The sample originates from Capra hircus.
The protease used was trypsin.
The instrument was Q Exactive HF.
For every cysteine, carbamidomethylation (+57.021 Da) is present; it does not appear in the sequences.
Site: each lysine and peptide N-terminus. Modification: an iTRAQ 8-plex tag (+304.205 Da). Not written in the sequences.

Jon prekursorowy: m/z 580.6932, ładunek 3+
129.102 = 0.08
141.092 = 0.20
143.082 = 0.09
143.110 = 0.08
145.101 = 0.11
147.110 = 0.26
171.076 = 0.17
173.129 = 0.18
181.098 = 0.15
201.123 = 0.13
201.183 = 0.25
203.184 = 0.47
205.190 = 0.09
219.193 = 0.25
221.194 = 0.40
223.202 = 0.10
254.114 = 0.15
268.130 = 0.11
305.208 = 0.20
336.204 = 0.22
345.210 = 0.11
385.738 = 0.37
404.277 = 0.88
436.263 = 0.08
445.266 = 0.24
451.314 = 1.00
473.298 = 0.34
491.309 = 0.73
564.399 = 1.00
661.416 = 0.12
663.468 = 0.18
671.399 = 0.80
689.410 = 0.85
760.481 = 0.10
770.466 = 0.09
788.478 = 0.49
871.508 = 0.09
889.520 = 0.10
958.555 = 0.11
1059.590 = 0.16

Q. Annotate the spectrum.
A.
451.314	y1+ +K
564.399	y2+ +L
663.468	y3+ +V
404.277	b1+ +V
491.309	b2+ +S
689.410	b4+ +PT
788.478	b5+ +V
889.520	b6+ +T
473.298	b2-H2O+
671.399	b4-H2O+
770.466	b5-H2O+
871.508	b6-H2O+
958.555	b7-H2O+
1059.590	b8-H2O+
661.416	a4+
760.481	a5+
173.129	internal-TV-CO
201.123	internal-TV
305.208	tag ion

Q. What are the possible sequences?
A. VSPTVTSTVLK (firm)